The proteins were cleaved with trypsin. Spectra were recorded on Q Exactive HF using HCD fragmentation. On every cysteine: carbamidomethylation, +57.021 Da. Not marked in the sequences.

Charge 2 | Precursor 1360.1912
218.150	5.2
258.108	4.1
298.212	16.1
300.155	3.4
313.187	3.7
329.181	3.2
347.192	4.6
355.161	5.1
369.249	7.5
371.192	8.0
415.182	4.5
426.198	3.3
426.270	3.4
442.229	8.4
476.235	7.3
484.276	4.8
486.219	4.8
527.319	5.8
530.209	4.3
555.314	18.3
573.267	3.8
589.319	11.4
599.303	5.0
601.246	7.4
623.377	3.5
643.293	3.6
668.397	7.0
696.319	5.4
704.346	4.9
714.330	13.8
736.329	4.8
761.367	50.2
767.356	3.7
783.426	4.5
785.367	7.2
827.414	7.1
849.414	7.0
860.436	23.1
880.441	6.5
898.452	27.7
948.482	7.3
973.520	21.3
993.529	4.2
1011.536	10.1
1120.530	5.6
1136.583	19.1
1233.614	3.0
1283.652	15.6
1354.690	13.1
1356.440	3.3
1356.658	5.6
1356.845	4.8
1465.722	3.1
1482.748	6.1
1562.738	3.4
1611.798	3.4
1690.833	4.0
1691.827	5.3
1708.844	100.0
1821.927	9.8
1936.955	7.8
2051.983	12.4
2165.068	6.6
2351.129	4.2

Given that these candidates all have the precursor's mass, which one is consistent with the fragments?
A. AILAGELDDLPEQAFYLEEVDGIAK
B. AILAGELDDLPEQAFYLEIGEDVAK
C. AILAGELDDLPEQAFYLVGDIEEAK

C fits best.

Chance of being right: 99%
Fragment annotation:
1708.844  y15
761.367  y7
898.452  b9
860.436  y8
973.520  y9
1136.583  y10
555.314  b6
298.212  b3
1283.652  y11
1354.690  y12
2051.983  y18
589.319  y5
1011.536  b10
1821.927  y16
371.192  int(LAGE)
1936.955  y17
369.249  b4
476.235  y4
668.397  b7
2165.068  y19
880.441  b9-H2O
1482.748  y13
527.319  a6
1691.827  y15-NH3
218.150  y2
355.161  int(PEQ)
704.346  y6
736.329  int(PEQAFY)
347.192  y3
415.182  int(GELD)
783.426  b8
993.529  b10-H2O
2351.129  y21
258.108  int(EQ)
1690.833  y15-H2O
573.267  int(PEQAF)
426.270  b5
300.155  int(GEL)
1611.798  y14
426.198  int(PEQA)
329.181  y3-H2O
1465.722  y13-NH3